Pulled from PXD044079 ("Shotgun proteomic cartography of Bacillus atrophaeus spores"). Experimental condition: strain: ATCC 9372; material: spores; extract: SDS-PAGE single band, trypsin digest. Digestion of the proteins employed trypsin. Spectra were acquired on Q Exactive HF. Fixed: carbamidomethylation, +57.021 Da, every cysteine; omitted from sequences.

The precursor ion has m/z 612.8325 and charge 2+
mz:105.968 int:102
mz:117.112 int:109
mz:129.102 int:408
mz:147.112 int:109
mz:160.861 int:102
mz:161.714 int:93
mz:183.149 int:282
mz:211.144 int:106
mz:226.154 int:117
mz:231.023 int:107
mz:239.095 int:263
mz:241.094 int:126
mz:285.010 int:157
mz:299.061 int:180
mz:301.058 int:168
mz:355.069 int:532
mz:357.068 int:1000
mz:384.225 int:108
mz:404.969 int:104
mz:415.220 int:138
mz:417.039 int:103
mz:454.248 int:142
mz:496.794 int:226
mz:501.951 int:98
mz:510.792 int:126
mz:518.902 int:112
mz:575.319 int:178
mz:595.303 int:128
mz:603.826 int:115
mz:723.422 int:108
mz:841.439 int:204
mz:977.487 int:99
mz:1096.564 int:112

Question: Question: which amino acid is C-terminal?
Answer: Glycine, symbol G.

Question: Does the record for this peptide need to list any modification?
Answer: No, none to report.

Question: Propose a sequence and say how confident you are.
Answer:
- KPGTPNKSPIEG, almost certain, 99%

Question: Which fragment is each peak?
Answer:
y8 841.44
b11^2+ 575.32
b9^2+ 454.25
y4 415.22
b10^2+ 510.79
b2 226.15
parent-H2O^2+ 603.83
y11 1096.56
b4 384.23
b7 723.42

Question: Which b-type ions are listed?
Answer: b2, b4, b7, b9, b10 and b11.